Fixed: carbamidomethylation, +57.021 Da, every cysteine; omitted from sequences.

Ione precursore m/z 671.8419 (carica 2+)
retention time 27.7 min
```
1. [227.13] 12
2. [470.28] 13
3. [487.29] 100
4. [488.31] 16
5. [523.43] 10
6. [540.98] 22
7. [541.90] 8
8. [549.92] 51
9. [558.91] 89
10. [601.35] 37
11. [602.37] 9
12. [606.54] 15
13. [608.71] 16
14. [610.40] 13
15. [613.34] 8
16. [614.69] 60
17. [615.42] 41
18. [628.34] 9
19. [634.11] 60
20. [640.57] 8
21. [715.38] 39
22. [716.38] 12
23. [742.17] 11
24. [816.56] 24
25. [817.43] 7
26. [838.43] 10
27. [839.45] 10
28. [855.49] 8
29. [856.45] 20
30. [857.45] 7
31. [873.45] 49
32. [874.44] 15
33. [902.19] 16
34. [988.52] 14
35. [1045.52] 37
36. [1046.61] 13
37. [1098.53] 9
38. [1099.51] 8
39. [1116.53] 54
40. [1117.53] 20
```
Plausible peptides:
- ILAGDGTNNPQSR [0.99]
Modifications: none
Error: +4.1 ppm
Bond coverage: 9 of 12
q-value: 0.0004
Species: Mesomycoplasma hyopneumoniae
Residues the ladder does not order: P10-R13
Matched peaks: 487.29 [y4] | 558.91 [y11^2] | 1116.53 [y11] | 549.92 [y11-H2O^2] | 873.45 [y8] | 615.42 [y12^2] | 715.38 [y6] | 1045.52 [y10] | 601.35 [y5] | 816.56 [y7] | 856.45 [b9] | 1117.53 [y11 M+1] | 488.31 [y4 M+1] | 874.44 [y8 M+1] | 606.54 [y12-H2O^2] | 988.52 [y9] | 1046.61 [y10 M+1] | 470.28 [b5] | 610.40 [b7-H2O] | 227.13 [b2] | 716.38 [y6 M+1] | 523.43 [y10^2] | 838.43 [b9-H2O] | 602.37 [y5 M+1] | 1098.53 [y11-H2O] | 628.34 [b7] | 855.49 [y8-H2O] | 857.45 [b9 M+1] | 817.43 [y7 M+1]

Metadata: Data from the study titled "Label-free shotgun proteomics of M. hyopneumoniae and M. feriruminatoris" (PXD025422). The study's record names Mesomycoplasma hyopneumoniae 232 and Mycoplasma feriruminatoris. Experimental condition: strain: 232; material: cells; medium: Hayflick medium without glucose with 0.5% sodium pyruvate; time: 48 h growth. The digest was prepared with trypsin. Which instrument and fragmentation? LTQ Orbitrap Velos and CID. Fragment m/z values are accurate only to about 0.5.